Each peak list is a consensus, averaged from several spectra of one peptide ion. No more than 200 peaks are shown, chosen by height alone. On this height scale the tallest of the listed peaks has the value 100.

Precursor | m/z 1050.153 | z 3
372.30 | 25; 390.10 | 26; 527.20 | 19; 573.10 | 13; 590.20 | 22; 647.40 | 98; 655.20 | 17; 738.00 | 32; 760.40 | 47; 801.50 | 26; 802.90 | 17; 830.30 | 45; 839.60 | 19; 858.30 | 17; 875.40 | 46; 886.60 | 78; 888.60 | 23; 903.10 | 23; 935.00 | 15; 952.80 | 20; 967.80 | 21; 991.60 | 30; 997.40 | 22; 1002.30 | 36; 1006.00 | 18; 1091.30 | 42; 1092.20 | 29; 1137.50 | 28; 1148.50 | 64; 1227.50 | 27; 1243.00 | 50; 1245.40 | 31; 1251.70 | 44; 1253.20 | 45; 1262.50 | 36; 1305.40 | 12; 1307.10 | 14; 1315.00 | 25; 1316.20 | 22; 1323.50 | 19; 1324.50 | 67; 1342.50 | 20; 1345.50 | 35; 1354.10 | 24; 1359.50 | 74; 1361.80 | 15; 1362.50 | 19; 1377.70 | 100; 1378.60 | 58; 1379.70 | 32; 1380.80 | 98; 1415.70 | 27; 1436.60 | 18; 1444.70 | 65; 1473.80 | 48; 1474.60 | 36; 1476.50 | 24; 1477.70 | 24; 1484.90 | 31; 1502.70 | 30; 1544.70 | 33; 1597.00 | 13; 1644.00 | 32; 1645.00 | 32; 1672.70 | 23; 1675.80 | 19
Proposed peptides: {"KPEFGDDIDIDDIAQVDNGSEDLGSIENK": 0.99}
Elemental formula: C132H206N34O55; Calculated mass: 3147.4368 Da; Bonds covered: 16 of 28; Protein: Protein kri1 (kri1, Q09799); Location: 457-485
Ion assignments:
1377.70	y(13)+
647.40	y(6)+
886.60	b(16)++
1324.50	y(25)++
1444.70	b(27)++
1148.50	y(11)+
1378.60	y(13)+ M+1
1473.80	b(13)+
760.40	y(7)+
875.40	y(8)+
1251.70	b(23)++
1091.30	y(10)+
1262.50	y(12)+
1544.70	b(14)+
1245.40	b(11)+
1092.20	y(10)+ M+1
1137.50	b(21)++
1227.50	b(11)-H2O+
390.10	y(3)+
1477.70	y(14)+ M+1
1476.50	y(14)+
1672.70	b(15)+
590.20	y(5)+
952.80	y(18)++
1342.50	b(12)-H2O+
1323.50	b(25)++
1675.80	y(16)+
802.90	y(15)++
935.00	b(17)-H2O++

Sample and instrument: Sample from Schizosaccharomyces pombe. Fragmentation: CID. Low-resolution MS/MS; allow 0.5 m/z on fragment masses.